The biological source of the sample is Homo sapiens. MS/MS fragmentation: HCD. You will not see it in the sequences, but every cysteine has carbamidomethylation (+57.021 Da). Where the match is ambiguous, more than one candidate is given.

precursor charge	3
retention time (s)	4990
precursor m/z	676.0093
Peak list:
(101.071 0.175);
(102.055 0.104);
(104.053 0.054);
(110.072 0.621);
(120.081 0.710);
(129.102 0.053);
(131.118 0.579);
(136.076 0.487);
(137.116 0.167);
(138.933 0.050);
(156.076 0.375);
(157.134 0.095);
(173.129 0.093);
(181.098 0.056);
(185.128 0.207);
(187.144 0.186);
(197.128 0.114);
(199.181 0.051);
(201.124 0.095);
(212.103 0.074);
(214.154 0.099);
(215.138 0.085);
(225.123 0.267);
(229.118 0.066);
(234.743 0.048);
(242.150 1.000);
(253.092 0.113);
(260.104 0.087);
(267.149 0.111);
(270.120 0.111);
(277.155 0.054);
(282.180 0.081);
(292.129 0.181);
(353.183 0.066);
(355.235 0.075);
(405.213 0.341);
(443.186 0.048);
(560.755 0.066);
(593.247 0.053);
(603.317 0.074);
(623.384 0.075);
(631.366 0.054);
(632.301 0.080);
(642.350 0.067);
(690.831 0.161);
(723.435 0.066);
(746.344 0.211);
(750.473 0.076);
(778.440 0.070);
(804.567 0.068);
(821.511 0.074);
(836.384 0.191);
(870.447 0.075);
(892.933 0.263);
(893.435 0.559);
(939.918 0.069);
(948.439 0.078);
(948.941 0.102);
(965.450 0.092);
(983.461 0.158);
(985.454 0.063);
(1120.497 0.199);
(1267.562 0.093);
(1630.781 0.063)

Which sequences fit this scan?
LQLYQLFHYLNHWNH
Assignment confidence: confident

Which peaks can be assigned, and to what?
b2 at 242.15; Imm-F at 120.08; Imm-H at 110.07; y13²⁺+i at 893.44; Imm-Y at 136.08; y1 at 156.08; int. QLY at 405.21; b2-NH3 at 225.12; y13²⁺ at 892.93; y11-NH3²⁺ at 746.34; y8 at 1120.50; y12²⁺ at 836.38; int. YQ at 292.13; Imm-Q at 101.07; y10²⁺ at 690.83; y7 at 983.46; y2-NH3 at 253.09; y2 at 270.12; y14-NH3²⁺+i at 948.94; a2 at 214.15; y9 at 1267.56; y14-NH3²⁺ at 948.44; b3 at 355.24; b13-NH3²⁺ at 870.45; y8²⁺ at 560.76; int. LY at 277.16; y4 at 593.25

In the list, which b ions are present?
b2 and b3.

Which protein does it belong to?
Ketosamine-3-kinase (FN3KRP, Q9HA64), residues 277 to 291.